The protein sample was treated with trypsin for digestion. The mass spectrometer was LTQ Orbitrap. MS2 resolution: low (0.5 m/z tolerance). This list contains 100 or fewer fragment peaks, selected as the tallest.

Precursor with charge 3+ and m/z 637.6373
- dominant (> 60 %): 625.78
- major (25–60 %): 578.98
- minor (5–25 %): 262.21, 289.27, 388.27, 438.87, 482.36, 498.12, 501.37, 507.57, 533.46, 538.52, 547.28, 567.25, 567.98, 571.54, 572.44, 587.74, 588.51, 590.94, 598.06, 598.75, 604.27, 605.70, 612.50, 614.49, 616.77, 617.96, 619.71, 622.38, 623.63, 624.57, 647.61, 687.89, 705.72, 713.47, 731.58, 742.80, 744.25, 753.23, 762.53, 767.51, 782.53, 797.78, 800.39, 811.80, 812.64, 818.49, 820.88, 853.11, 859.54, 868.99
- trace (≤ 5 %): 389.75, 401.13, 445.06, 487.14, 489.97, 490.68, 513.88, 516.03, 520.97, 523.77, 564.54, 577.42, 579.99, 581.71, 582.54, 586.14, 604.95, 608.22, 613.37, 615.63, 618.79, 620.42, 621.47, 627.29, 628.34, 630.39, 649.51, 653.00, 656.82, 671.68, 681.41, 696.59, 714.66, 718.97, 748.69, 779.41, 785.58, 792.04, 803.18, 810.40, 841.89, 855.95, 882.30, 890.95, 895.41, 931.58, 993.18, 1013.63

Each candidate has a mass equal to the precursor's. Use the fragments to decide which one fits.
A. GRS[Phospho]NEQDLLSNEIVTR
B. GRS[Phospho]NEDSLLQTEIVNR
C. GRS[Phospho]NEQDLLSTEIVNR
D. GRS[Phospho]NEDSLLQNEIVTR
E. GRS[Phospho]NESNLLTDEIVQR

C. Ion matches (b and y): 10 for A, 13 for B, 16 for C, 8 for D and 3 for E.

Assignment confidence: 98%
Marked peaks: 289.27 -> y2, 388.27 -> y3, 501.37 -> y4, 547.28 -> b9^2+, 590.94 -> b10^2+, 630.39 -> y5, 656.82 -> b12-98^2+, 705.72 -> b12^2+, 762.53 -> b13^2+, 811.80 -> b14^2+, 818.49 -> y7, 931.58 -> y8